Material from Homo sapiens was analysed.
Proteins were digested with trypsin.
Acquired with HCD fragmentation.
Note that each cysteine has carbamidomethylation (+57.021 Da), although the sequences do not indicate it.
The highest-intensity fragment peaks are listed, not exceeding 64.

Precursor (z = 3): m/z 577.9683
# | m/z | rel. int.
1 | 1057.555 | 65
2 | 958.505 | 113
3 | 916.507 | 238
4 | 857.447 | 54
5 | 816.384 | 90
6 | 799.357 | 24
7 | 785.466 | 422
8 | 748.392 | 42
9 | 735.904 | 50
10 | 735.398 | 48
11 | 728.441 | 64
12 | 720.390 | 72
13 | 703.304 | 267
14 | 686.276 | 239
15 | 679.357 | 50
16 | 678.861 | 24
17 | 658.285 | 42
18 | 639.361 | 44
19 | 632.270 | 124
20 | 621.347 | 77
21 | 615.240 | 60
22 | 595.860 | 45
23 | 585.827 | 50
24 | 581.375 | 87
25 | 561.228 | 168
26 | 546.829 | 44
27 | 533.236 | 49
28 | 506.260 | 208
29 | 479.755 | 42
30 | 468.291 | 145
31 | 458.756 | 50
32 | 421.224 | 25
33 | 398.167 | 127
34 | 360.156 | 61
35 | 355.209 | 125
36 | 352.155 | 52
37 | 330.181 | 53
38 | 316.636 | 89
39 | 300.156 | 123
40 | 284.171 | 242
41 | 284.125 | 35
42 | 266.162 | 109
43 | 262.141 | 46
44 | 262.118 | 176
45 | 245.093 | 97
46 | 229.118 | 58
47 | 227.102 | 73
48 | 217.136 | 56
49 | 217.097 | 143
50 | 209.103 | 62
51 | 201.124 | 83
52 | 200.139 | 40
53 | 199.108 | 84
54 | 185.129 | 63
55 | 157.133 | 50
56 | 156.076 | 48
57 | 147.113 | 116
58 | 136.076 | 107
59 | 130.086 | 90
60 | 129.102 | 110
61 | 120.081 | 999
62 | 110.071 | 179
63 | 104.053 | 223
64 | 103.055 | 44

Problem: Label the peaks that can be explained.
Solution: 120.081 immonium F | 785.466 y7+ | 703.304 b7+ | 284.171 y2+ | 686.276 b7-NH3+ | 916.507 y8+ | 104.053 immonium M | 110.071 immonium H | 561.228 b5+ | 468.291 y4+ | 398.167 b4+ | 355.209 y3+ | 632.270 b6+ | 147.113 y1+ | 129.102 y1-H2O+ | 266.162 y2-H2O+ | 136.076 immonium Y | 130.086 y1-NH3+ | 816.384 b8+ | 581.375 y5+ | 199.108 a2+ | 227.102 b2+ | 728.441 y6+ | 185.129 AI internal | 209.103 AH internal | 615.240 b6-NH3+ | 157.133 AI-CO internal | 458.756 y8++ | 533.236 a5+ | 284.125 b3+ | 799.357 b8-NH3+

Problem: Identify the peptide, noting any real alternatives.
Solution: PEGNYAAIMGFILAHK
Estimated probability: 99%
Not ruled out: -